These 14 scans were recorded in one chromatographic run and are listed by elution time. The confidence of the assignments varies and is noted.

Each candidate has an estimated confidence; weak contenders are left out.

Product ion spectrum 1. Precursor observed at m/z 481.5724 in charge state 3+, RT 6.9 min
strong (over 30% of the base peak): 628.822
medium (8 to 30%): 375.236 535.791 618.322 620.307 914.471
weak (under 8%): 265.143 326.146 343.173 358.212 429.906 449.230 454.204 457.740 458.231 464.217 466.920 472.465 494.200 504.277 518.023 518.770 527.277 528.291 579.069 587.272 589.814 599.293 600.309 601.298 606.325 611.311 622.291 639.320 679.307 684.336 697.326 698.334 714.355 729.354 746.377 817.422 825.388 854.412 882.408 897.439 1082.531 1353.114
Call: GEGERPAQNEK(+72.02)R (0.75)
Matched peaks:
- 343.17: internal GER
- 358.21: y2-NH3
- 375.24: y2
- 449.23: y7-NH3^2+
- 457.74: y7^2+
- 504.28: y3
- 527.28: y8-NH3^2+
- 535.79: y8^2+
- 600.31: y9^2+
- 601.30: y4-NH3
- 618.32: y4
- 620.31: y10-NH3^2+
- 628.82: y10^2+
- 684.34: y11-H2O^2+
- 697.33: b7
- 729.35: y5-NH3
- 746.38: y5
- 817.42: y6
- 825.39: b8
- 897.44: y7-NH3
- 914.47: y7

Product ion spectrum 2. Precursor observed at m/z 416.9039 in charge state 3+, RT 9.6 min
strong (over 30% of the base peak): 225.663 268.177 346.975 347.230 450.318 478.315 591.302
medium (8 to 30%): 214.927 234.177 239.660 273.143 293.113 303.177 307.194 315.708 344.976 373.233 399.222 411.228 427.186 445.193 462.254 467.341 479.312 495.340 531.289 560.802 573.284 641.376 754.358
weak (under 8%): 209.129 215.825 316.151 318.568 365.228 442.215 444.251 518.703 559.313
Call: KRPIYEDK(+72.02)K (0.55) / KRPIYEDKK(+72.02) (0.35)
Matched peaks for the leading candidate:
- 239.66: b4-NH3^2+
- 268.18: b2-NH3
- 293.11: internal YE
- 316.15: internal DK(+72.02)
- 347.23: y2
- 365.23: b3-NH3
- 411.23: p-NH3^3+
- 444.25: y3-H2O
- 445.19: internal EDK(+72.02)
- 462.25: y3
- 478.32: b4-NH3
- 495.34: b4
- 560.80: y8^2+
- 573.28: y4-H2O
- 591.30: y4
- 641.38: b5-NH3
- 754.36: y5

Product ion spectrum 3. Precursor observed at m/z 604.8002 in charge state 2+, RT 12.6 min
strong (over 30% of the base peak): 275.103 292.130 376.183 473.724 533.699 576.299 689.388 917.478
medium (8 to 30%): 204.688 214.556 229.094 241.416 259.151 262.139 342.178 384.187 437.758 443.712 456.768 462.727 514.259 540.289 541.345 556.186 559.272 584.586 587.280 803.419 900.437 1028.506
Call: YQNNIK(+72.02)NDK (0.90)
Modifications: lactylation on K6 | Calculated monoisotopic mass: 1207.5833 Da | Backbone bonds with an ion: 6 of 8
Matched peaks:
- 229.09: internal NN
- 262.14: y2
- 275.10: b2-NH3
- 292.13: b2
- 342.18: internal NNI
- 376.18: y3
- 514.26: y8-H2O^2+
- 559.27: y4-NH3
- 576.30: y4
- 689.39: y5
- 803.42: y6
- 900.44: y7-NH3
- 917.48: y7
- 1028.51: y8-NH3

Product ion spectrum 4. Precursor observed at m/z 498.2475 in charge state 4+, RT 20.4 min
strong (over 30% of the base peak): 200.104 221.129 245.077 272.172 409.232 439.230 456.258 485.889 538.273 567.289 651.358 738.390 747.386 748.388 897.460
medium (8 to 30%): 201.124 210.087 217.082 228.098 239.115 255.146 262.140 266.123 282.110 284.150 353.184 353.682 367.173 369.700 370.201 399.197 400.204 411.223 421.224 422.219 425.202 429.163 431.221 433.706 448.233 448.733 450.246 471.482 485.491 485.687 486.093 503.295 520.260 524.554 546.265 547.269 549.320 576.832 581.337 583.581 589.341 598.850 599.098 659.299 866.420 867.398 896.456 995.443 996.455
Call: K(+72.02)THQPSDEVGTSIEHPR (0.75)
Matched peaks:
- 201.12: internal SI
- 217.08: internal DE-CO
- 239.12: internal TH
- 245.08: internal DE
- 255.15: y2-NH3
- 266.12: internal HQ
- 272.17: y2
- 284.15: b4^2+
- 367.17: internal THQ
- 369.70: y6^2+
- 409.23: y3
- 421.22: b3-H2O
- 429.16: internal PSDE
- 433.71: b7^2+
- 439.23: b3
- 448.73: y8^2+
- 520.26: y4-H2O
- 538.27: y4
- 567.29: b4
- 651.36: y5
- 738.39: y6
- 896.46: y8
- 995.44: b8
- 996.46: b8 isotope

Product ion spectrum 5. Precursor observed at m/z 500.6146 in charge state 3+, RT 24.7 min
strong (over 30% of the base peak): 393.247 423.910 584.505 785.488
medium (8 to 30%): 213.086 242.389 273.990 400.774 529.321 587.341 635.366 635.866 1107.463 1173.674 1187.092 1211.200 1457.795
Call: QTPDSGKPLK(+72.02)ISR as its M+1 isotope (0.40)
Matched peaks:
- 213.09: b2-NH3
- 393.25: y6^2+
- 423.91: y11^3+
- 529.32: y9^2+
- 635.37: y11^2+
- 635.87: y11^2+ isotope
- 785.49: y6

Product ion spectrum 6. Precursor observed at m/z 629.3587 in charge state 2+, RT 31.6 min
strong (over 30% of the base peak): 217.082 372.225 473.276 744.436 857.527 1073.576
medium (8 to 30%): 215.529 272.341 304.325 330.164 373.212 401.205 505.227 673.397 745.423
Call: LASELAK(+72.02)TPQK (0.90)
Modifications: lactylation on K7 | Calculated monoisotopic mass: 1256.6976 Da | Backbone bonds with an ion: 6 of 10
Matched peaks:
- 217.08: internal SE
- 372.23: y3
- 373.21: a4
- 401.21: b4
- 473.28: y4
- 673.40: y5
- 744.44: y6
- 857.53: y7
- 1073.58: y9

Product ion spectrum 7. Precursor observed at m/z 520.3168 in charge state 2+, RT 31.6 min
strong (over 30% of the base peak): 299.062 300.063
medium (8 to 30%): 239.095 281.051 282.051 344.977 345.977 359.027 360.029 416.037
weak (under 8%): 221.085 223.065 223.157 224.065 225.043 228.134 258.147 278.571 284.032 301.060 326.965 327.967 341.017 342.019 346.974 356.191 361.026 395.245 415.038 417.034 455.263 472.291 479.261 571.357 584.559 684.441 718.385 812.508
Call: VQQLVPK(+72.02)R (0.35)
Matched peaks:
- 228.13: b2
- 356.19: b3
- 455.26: y3-NH3
- 472.29: y3
- 571.36: y4
- 684.44: y5
- 812.51: y6

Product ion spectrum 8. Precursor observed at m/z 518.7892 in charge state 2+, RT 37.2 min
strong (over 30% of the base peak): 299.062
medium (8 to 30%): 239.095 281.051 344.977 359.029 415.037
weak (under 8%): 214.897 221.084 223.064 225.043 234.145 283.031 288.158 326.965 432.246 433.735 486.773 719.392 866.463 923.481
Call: LGFK(+72.02)SPTSK (0.40)
Matched peaks:
- 234.15: y2
- 432.25: y4
- 433.74: y7^2+
- 719.39: y6
- 866.46: y7
- 923.48: y8

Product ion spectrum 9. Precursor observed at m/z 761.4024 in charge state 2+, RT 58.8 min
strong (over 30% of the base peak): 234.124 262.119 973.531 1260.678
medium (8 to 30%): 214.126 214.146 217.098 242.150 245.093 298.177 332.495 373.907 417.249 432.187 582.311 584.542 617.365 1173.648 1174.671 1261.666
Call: NFSTVDIQK(+72.02)NGVK (0.40)
Matched peaks:
- 234.12: a2
- 242.15: internal IQ
- 245.09: b2-NH3
- 262.12: b2
- 417.25: y4
- 432.19: b4-H2O
- 617.37: y5
- 973.53: y8
- 1173.65: y10
- 1260.68: y11

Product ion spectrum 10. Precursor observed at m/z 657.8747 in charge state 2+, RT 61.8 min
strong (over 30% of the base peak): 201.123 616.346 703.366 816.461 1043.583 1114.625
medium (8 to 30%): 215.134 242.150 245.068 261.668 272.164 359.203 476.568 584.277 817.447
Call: TVANLLSGK(+72.02)SPR (0.75)
Matched peaks:
- 201.12: b2
- 272.16: b3
- 359.20: y3
- 616.35: y5
- 703.37: y6
- 816.46: y7
- 1043.58: b10
- 1114.63: y10

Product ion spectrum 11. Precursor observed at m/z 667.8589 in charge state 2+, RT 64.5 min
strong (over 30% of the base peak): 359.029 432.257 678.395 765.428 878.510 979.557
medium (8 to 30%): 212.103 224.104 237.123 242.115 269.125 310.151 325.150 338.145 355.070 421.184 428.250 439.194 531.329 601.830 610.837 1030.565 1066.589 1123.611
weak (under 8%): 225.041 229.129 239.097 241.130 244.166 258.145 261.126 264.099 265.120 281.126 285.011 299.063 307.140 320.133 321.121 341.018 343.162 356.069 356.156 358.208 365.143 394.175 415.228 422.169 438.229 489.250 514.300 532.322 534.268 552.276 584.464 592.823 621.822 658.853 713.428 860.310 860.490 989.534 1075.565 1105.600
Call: GGPGSTLSFVGK(+72.02)R (0.75)
Matched peaks:
- 212.10: b3
- 224.10: internal PGS-H2O
- 241.13: a4
- 242.12: internal PGS
- 258.15: internal GK(+72.02)
- 269.13: b4
- 338.15: b5-H2O
- 343.16: internal PGST
- 356.16: b5
- 358.21: y2-NH3
- 415.23: y3-NH3
- 432.26: y3
- 439.19: b6-H2O
- 514.30: y4-NH3
- 531.33: y4
- 552.28: b7-H2O
- 601.83: y11-H2O^2+
- 610.84: y11^2+
- 658.85: p-H2O^2+
- 678.40: y5
- 765.43: y6
- 878.51: y7
- 979.56: y8
- 1066.59: y9
- 1105.60: y10-H2O
- 1123.61: y10

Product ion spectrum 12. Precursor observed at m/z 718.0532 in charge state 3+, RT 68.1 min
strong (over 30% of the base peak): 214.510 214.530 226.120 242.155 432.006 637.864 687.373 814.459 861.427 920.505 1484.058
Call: SPQPDPVGTPTIFKPQSK(+72.02)R (0.35)
Matched peaks:
- 226.12: internal PQ
- 687.37: y5
- 814.46: y14^2+
- 920.51: y16^2+

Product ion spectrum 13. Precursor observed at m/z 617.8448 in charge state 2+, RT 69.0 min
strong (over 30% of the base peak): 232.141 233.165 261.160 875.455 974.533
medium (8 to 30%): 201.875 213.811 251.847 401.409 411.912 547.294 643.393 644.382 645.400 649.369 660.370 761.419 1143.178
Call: FIVNTLK(+72.02)DGR (0.75)
Matched peaks:
- 232.14: y2
- 233.17: a2
- 261.16: b2
- 547.29: y4
- 660.37: y5
- 761.42: y6
- 875.46: y7
- 974.53: y8

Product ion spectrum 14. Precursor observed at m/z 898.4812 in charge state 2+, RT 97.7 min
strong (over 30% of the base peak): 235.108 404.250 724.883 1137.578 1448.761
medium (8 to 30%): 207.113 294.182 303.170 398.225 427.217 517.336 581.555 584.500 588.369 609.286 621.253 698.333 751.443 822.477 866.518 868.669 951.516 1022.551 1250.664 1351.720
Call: YAIPTIDAEAYAIGK(+72.02)K (0.90)
Modifications: lactylation on K15 | Calculated monoisotopic mass: 1794.9404 Da | Backbone bonds with an ion: 12 of 15
Matched peaks:
- 207.11: a2
- 235.11: b2
- 404.25: y3
- 427.22: internal PTID
- 517.34: y4
- 588.37: y5
- 724.88: y13^2+
- 751.44: y6
- 822.48: y7
- 951.52: y8
- 1022.55: y9
- 1137.58: y10
- 1250.66: y11
- 1351.72: y12
- 1448.76: y13

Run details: Species sampled: Homo sapiens. The study asks whether the sirtuins SIRT1 and SIRT3 remove lysine lactylation (Kla) and which proteins they target. Proteins from wild-type, SIRT1 knockout and SIRT3 knockout HepG2 cells were digested, and lactylated or acetylated peptides were enriched with pan-specific antibodies and quantified. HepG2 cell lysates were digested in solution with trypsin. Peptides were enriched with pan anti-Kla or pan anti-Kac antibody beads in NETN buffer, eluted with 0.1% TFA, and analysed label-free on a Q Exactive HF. The protein sample was treated with trypsin for digestion. Which instrument and fragmentation? Q Exactive HF and HCD.